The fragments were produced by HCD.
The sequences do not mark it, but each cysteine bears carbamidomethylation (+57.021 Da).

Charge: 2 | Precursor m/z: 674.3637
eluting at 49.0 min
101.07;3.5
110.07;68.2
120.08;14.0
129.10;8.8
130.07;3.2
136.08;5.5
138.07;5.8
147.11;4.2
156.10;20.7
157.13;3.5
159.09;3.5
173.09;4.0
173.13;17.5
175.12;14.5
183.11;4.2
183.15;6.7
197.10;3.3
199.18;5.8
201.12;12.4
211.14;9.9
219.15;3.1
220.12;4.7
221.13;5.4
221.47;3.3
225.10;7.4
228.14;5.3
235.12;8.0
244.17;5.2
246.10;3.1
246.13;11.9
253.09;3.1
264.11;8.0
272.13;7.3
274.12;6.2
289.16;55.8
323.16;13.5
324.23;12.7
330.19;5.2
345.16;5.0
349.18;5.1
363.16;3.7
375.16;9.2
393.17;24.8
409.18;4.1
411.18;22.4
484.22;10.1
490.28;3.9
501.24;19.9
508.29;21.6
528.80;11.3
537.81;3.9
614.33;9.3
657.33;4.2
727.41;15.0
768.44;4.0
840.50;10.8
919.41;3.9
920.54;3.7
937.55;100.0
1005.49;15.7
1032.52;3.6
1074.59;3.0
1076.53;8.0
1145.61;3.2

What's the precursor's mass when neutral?
In daltons, 1346.713, from (m/z − 1.00728) × 2.

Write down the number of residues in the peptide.
The peptide is 11 residues long.

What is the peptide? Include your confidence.
WSHPLLIPDNR 99%

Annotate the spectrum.
- y1 +R, 175.12
- y2 +N, 289.16
- y4 +PD, 501.24
- y5 +I, 614.33
- y6 +L, 727.41
- y7 +L, 840.50
- y8 +P, 937.55
- y9 2+ +H, 537.81
- b2 +WS, 274.12
- b3 +H, 411.18
- y2-NH3, 272.13
- y4-NH3, 484.22
- y9-H2O 2+, 528.80
- b3-H2O, 393.17
- a2, 246.13
- internal PL-CO, 183.15
- internal SH-CO, 197.10
- internal PL, 211.14
- internal SH, 225.10
- internal HP, 235.12
- internal PLL, 324.23
- imm H, 110.07
- imm W, 159.09

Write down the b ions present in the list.
b2 and b3.

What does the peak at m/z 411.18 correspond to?
m/z 411.18 = b3; the first 3 residues (WSH), charge 1+.

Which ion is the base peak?
The ion y8 accounts for m/z 937.55: the last 8 residues (PLLIPDNR), charge 1+.

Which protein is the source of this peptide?
EH domain-containing protein 3 (EHD3, Q9NZN3), residues 258 to 268; it is shared, with other genes numbering 1.